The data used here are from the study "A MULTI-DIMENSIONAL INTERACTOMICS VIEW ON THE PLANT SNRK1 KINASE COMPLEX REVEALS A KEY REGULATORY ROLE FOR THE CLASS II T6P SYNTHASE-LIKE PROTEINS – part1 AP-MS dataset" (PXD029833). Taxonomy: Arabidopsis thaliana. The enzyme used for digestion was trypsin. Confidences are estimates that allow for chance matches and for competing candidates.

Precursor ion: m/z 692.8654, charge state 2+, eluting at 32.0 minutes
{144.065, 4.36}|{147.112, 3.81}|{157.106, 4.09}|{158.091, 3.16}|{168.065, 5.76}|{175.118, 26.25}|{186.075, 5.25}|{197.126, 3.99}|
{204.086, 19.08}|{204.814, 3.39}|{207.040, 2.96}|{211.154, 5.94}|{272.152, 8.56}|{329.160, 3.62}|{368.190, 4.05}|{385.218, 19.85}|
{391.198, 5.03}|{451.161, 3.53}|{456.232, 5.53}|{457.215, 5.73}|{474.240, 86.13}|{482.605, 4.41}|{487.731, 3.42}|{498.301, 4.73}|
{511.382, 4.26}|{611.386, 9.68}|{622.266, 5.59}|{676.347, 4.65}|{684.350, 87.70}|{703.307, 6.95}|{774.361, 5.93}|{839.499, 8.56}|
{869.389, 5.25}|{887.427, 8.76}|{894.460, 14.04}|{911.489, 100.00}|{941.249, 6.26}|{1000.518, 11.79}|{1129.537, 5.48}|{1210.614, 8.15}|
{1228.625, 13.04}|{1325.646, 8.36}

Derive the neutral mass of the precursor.
It comes to 1383.716 Da, via (m/z − 1.00728) × 2.

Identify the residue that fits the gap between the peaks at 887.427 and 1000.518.
Measured gap 113.091 versus residue mass 113.084: a match to leucine or isoleucine (L/I).

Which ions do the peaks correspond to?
{"157.106": "y1-18", "158.091": "y1-17", "175.118": "y1", "368.190": "b3-17", "385.218": "b3", "456.232": "y4-18", "457.215": "y4-17", "474.240": "y4", "498.301": "b4", "611.386": "b5", "684.350": "precursor-17^2", "703.307": "y6", "887.427": "y8", "894.460": "b8-17", "911.489": "b8", "1000.518": "y9", "1210.614": "b11", "1228.625": "y11"}

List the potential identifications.
1) RVEIIANDQGNR - 0.99